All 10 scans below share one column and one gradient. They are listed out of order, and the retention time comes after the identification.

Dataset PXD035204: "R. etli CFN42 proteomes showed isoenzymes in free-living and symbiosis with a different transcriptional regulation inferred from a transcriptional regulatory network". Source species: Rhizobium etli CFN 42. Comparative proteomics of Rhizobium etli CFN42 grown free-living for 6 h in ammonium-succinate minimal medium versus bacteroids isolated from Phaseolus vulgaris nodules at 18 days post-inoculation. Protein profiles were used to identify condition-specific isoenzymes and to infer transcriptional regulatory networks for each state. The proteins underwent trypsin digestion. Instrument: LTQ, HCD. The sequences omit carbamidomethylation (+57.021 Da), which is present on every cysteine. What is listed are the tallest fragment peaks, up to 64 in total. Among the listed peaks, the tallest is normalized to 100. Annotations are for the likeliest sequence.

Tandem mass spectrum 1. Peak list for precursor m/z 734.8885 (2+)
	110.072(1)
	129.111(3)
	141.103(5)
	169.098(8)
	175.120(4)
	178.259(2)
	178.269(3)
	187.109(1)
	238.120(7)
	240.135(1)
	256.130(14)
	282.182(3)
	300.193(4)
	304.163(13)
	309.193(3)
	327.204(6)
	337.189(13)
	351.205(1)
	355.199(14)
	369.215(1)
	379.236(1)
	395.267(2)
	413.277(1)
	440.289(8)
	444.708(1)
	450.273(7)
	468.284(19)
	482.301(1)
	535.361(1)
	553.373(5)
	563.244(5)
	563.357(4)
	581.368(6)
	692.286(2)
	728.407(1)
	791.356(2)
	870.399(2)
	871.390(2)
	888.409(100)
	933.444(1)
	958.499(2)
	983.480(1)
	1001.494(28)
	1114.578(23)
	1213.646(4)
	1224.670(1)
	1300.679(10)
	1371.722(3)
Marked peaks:
* 175.12 = y1+
* 304.16 = y2+
* 563.24 = y5+
* 692.29 = y6+
* 791.36 = y7+
* 888.41 = y8+
* 444.71 = y8++
* 1001.49 = y9+
* 1114.58 = y10+
* 1213.65 = y11+
* 1300.68 = y12+
* 1371.72 = y13+
* 169.10 = b2+
* 256.13 = b3+
* 355.20 = b4+
* 468.28 = b5+
* 581.37 = b6+
* 870.40 = y8-H2O+
* 871.39 = y8-NH3+
* 983.48 = y9-H2O+
* 238.12 = b3-H2O+
* 337.19 = b4-H2O+
* 450.27 = b5-H2O+
* 563.36 = b6-H2O+
* 141.10 = a2+
* 327.20 = a4+
* 440.29 = a5+
* 553.37 = a6+
* 187.11 = int(SV)
* 282.18 = int(SVL-H2O)
* 300.19 = int(SVL)
* 413.28 = int(SVLL)
Leading candidate: PASVLLPVEGSDER
Match confidence: 99%
Retention time: 105.9 min

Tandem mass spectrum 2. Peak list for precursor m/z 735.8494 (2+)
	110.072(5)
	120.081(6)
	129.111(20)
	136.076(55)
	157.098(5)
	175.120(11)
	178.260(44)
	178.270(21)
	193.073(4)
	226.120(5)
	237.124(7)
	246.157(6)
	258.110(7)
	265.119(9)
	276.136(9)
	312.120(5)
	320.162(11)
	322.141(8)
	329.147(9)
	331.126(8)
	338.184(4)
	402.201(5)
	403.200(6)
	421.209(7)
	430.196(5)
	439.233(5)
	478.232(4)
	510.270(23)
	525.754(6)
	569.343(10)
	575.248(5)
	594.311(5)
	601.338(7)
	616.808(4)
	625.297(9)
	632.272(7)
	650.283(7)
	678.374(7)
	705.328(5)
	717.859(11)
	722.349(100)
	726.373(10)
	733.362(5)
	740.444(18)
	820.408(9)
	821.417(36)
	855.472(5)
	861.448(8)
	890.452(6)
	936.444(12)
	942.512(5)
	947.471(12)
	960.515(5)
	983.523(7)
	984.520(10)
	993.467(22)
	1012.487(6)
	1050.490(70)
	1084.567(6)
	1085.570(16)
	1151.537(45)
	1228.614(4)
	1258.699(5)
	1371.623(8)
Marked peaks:
* 175.12 = y1+
* 338.18 = y2+
* 439.23 = y3+
* 510.27 = y4+
* 625.30 = y5+
* 722.35 = y6+
* 821.42 = y7+
* 936.44 = y8+
* 993.47 = y9+
* 1050.49 = y10+
* 525.75 = y10++
* 1151.54 = y11+
* 1371.62 = y13+
* 157.10 = b2+
* 320.16 = b3+
* 421.21 = b4+
* 478.23 = b5+
* 650.28 = b7+
* 705.33 = y6-NH3+
* 403.20 = b4-H2O+
* 632.27 = b7-H2O+
* 237.12 = int(YT-CO)
* 265.12 = int(YT)
* 322.14 = int(GYT)
* 329.15 = int(GGDV)
* 331.13 = int(TGGD)
* 136.08 = Imm-Y
Leading candidate: VGYTGGDVPN(deam)ATYR
Match confidence: 99%
Retention time: 81.3 min

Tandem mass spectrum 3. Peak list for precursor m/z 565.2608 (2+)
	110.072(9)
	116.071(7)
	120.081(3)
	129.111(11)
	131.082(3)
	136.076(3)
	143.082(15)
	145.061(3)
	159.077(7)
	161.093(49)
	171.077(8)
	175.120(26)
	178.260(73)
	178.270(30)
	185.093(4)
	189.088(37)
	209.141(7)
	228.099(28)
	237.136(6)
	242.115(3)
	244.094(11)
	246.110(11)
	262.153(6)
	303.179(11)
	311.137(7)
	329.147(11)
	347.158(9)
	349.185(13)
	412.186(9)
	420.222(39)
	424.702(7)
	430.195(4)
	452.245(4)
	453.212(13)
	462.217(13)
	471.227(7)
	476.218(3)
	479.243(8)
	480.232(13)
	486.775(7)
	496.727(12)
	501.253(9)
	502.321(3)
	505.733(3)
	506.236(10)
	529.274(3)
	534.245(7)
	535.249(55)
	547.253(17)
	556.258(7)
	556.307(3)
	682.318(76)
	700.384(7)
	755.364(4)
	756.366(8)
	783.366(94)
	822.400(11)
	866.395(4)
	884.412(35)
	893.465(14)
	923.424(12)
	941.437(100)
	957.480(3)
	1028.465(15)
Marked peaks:
* 175.12 = y1+
* 262.15 = y2+
* 349.19 = y3+
* 420.22 = y4+
* 535.25 = y5+
* 682.32 = y6+
* 783.37 = y7+
* 884.41 = y8+
* 941.44 = y9+
* 471.23 = y9++
* 1028.47 = y10+
* 189.09 = b2+
* 246.11 = b3+
* 347.16 = b4+
* 923.42 = y9-H2O+
* 462.22 = y9-H2O++
* 505.73 = y10-H2O++
* 171.08 = b2-H2O+
* 228.10 = b3-H2O+
* 329.15 = b4-H2O+
* 430.20 = b5-H2O+
* 161.09 = a2+
* 556.26 = parent-H2O++
* 131.08 = int(GT-CO)
* 145.06 = int(SG)
* 159.08 = int(GT)
* 120.08 = Imm-F
Leading candidate: TSGTTFDASSR
Match confidence: 99%
Retention time: 37.3 min

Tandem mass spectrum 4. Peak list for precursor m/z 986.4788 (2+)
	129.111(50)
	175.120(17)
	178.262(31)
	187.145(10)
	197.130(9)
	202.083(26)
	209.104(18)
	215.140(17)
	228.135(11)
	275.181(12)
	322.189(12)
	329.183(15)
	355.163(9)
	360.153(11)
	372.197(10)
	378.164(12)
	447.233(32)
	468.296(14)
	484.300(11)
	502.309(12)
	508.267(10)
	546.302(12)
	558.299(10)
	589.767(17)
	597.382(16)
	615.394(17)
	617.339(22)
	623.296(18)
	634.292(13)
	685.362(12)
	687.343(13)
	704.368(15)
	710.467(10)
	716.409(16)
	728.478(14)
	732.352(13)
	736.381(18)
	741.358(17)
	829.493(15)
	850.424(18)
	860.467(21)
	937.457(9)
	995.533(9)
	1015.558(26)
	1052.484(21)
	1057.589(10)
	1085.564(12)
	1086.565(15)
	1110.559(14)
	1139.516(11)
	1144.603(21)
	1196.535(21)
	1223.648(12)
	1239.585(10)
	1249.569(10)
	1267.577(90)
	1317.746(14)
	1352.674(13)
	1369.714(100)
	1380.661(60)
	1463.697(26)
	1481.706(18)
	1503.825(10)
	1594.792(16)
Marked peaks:
* 378.16 = y4+
* 209.10 = b2+
* 322.19 = b3+
* 508.27 = b4+
* 623.30 = b5+
* 736.38 = b6+
* 850.42 = b7+
* 937.46 = b8+
* 1052.48 = b9+
* 1139.52 = b10+
* 1196.54 = b11+
* 1267.58 = b12+
* 634.29 = b12++
* 1380.66 = b13+
* 1481.71 = b14+
* 741.36 = b14++
* 1594.79 = b15+
* 360.15 = y4-H2O+
* 589.77 = b11-H2O++
* 1249.57 = b12-H2O+
* 1463.70 = b14-H2O+
* 732.35 = b14-H2O++
* 1239.59 = a12+
* 1352.67 = a13+
* 329.18 = int(TLN)
Leading candidate: HALWDLNSDSGAITLNSSA
Match confidence: 99%
Retention time: 155.0 min

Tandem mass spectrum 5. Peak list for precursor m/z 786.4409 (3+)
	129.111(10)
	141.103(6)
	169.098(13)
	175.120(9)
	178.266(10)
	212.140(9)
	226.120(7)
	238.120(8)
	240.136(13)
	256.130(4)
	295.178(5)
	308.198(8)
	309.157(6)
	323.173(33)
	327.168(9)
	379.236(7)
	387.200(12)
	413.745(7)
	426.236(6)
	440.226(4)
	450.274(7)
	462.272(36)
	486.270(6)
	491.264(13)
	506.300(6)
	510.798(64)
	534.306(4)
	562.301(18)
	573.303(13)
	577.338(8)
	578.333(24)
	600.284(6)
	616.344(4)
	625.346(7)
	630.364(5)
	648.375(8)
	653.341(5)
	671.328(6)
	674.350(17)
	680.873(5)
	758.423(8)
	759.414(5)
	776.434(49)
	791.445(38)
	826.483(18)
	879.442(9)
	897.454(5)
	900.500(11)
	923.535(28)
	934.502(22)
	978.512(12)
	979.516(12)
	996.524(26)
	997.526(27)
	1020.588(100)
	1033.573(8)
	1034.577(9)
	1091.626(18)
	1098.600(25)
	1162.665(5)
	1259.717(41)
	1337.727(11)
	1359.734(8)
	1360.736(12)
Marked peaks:
* 175.12 = y1+
* 616.34 = y6+
* 826.48 = y8+
* 413.75 = y8++
* 923.54 = y9+
* 462.27 = y9++
* 1020.59 = y10+
* 510.80 = y10++
* 1091.63 = y11+
* 1162.67 = y12+
* 1259.72 = y13+
* 630.36 = y13++
* 791.45 = y16++
* 506.30 = b5+
* 577.34 = b6+
* 648.38 = b7+
* 776.43 = b8+
* 1098.60 = b11+
* 1337.73 = b14+
* 758.42 = b8-H2O+
* 759.41 = b8-NH3+
* 141.10 = int(PA-CO)
* 169.10 = int(PA)
* 226.12 = int(QP)
* 240.14 = int(PAA)
* 308.20 = int(PPI)
* 323.17 = int(QPP)
* 379.24 = int(PPIA)
* 450.27 = int(PPIAA)
* 491.26 = int(PPQPA)
* 562.30 = int(PPQPAA)
* 578.33 = int(PPIAAQ)
Leading candidate: PTPPIAAQPPQPAAPPPIEAAGLR
Match confidence: 99%
Retention time: 140.7 min

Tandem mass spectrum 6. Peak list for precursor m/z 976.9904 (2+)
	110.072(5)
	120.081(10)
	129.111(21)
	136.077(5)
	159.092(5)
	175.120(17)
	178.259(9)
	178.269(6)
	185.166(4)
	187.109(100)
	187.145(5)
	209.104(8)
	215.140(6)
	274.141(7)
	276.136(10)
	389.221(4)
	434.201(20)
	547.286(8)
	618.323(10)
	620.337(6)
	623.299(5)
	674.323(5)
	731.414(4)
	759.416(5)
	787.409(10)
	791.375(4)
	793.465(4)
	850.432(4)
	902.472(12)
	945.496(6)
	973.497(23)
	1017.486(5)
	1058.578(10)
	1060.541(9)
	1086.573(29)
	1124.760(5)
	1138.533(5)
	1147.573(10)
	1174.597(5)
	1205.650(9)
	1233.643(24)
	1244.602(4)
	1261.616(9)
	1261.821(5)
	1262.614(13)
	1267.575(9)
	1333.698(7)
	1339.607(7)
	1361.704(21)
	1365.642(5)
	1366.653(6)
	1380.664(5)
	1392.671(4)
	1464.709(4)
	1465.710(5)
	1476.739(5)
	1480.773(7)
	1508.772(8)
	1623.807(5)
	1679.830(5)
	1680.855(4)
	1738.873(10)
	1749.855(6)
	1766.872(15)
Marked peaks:
* 187.11 = y2+
* 274.14 = y3+
* 674.32 = b7+
* 787.41 = b8+
* 973.50 = b9+
* 1086.57 = b10+
* 1233.64 = b11+
* 1361.70 = b12+
* 1508.77 = b13+
* 1679.83 = b15+
* 1766.87 = b16+
* 1262.61 = y11-NH3+
* 1749.86 = b16-NH3+
* 759.42 = a8+
* 945.50 = a9+
* 1058.58 = a10+
* 1205.65 = a11+
* 1333.70 = a12+
* 1480.77 = a13+
* 1738.87 = a16+
* 276.14 = int(FQ)
* 389.22 = int(LFQ)
* 120.08 = Imm-F
* 159.09 = Imm-W
Leading candidate: GTSTGNRIWLFQFNGSPA
Match confidence: 99%
Retention time: 159.8 min

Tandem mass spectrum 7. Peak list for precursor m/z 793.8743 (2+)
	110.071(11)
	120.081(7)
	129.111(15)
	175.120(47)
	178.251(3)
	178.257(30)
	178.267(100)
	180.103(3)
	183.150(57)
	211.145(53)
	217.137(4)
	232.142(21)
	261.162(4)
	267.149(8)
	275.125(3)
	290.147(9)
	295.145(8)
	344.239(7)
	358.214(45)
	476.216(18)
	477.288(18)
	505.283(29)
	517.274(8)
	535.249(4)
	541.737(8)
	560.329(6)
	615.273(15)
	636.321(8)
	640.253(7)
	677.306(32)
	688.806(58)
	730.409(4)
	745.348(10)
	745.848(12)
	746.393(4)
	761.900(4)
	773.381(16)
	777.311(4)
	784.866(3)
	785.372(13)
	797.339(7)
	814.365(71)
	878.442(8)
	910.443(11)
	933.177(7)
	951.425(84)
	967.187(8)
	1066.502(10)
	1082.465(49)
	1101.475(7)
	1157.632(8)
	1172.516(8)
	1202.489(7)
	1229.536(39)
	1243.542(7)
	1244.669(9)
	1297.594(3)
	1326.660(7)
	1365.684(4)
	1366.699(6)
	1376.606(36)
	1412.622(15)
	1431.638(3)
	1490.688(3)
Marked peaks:
* 175.12 = y1+
* 290.15 = y2+
* 517.27 = y4+
* 677.31 = y5+
* 814.37 = y6+
* 951.43 = y7+
* 476.22 = y7++
* 1082.47 = y8+
* 541.74 = y8++
* 1229.54 = y9+
* 615.27 = y9++
* 1376.61 = y10+
* 688.81 = y10++
* 745.35 = y11++
* 211.15 = b2+
* 358.21 = b3+
* 505.28 = b4+
* 636.32 = b5+
* 773.38 = b6+
* 910.44 = b7+
* 1297.59 = b10+
* 1412.62 = b11+
* 797.34 = y6-NH3+
* 183.15 = a2+
* 477.29 = a4+
* 784.87 = parent-H2O++
* 261.16 = int(IF)
* 267.15 = int(FF-CO)
* 275.13 = int(HH)
* 295.15 = int(FF)
* 110.07 = Imm-H
* 120.08 = Imm-F
* 745.85 = y11++ isotope
Leading candidate: PIFFMHHCNIDR
Match confidence: 99%
Retention time: 75.9 min

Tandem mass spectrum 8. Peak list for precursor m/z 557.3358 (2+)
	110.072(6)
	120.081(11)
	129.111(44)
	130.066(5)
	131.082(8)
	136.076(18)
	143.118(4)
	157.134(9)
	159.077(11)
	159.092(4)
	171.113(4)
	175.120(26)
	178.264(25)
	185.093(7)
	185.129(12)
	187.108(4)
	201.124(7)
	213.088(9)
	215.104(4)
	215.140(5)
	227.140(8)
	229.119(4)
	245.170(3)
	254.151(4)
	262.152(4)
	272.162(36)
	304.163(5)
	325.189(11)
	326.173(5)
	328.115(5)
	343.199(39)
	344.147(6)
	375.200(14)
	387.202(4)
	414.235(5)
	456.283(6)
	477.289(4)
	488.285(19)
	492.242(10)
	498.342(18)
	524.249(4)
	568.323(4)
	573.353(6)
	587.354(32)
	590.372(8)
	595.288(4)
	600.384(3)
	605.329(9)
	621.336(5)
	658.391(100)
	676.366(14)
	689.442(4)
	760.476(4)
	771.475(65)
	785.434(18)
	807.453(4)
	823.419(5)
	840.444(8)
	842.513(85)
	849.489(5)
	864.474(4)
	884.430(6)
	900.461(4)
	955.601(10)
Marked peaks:
* 175.12 = y1+
* 304.16 = y2+
* 375.20 = y3+
* 488.29 = y4+
* 587.35 = y5+
* 658.39 = y6+
* 771.48 = y7+
* 842.51 = y8+
* 955.60 = y9+
* 159.08 = b2+
* 272.16 = b3+
* 343.20 = b4+
* 456.28 = b5+
* 254.15 = b3-H2O+
* 325.19 = b4-H2O+
* 131.08 = a2+
* 143.12 = int(AV-CO)
* 157.13 = int(AI-CO)
* 171.11 = int(AV)
* 185.13 = int(AI)
Leading candidate: SAIAIAVLAER
Match confidence: 99%
Retention time: 123.0 min

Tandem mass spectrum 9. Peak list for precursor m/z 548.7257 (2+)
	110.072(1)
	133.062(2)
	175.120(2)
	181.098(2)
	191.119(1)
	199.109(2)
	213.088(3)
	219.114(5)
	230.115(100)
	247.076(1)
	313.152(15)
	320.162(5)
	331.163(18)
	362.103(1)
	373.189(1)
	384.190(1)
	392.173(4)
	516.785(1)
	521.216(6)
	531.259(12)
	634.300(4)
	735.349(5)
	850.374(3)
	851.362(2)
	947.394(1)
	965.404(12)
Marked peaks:
* 175.12 = y1+
* 392.17 = y3+
* 521.22 = y4+
* 634.30 = y5+
* 735.35 = y6+
* 850.37 = y7+
* 965.40 = y8+
* 247.08 = b2+
* 362.10 = b3+
* 947.39 = y8-H2O+
Leading candidate: MN(deam)DTIEGCR
Match confidence: 99%
Retention time: 45.9 min

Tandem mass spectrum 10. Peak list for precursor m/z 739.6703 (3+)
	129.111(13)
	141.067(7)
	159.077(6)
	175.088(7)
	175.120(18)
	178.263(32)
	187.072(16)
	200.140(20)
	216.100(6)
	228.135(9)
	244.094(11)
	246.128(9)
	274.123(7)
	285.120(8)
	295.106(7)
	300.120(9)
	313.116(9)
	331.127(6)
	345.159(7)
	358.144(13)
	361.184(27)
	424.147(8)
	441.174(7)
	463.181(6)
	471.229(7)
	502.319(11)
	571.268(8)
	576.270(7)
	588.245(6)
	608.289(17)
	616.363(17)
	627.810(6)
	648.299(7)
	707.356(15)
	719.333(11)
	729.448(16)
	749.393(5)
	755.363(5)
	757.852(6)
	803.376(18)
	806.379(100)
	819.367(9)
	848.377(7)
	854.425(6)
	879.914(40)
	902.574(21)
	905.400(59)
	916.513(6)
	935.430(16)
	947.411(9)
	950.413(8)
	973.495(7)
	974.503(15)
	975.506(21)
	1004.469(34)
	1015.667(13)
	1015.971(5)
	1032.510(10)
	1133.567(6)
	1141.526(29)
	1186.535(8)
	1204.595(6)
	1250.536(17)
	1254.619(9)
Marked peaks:
* 175.12 = y1+
* 361.18 = y3+
* 648.30 = y6+
* 719.33 = y7+
* 848.38 = y8+
* 905.40 = y9+
* 1004.47 = y10+
* 1141.53 = y11+
* 571.27 = y11++
* 1254.62 = y12+
* 627.81 = y12++
* 757.85 = y14++
* 806.38 = y15++
* 879.91 = y16++
* 1015.97 = y19++
* 187.07 = b2+
* 244.09 = b3+
* 331.13 = b4+
* 935.43 = y17-NH3++
* 313.12 = b4-H2O+
* 441.17 = b5-H2O+
* 588.25 = b6-H2O+
* 159.08 = a2+
* 216.10 = a3+
* 358.14 = int(PME)
* 471.23 = int(PMEL)
* 608.29 = int(PMELH)
* 707.36 = int(PMELHV)
Leading candidate: ADGSQFPMELHVGEATAN(deam)GER
Match confidence: 98%
Retention time: 113.2 min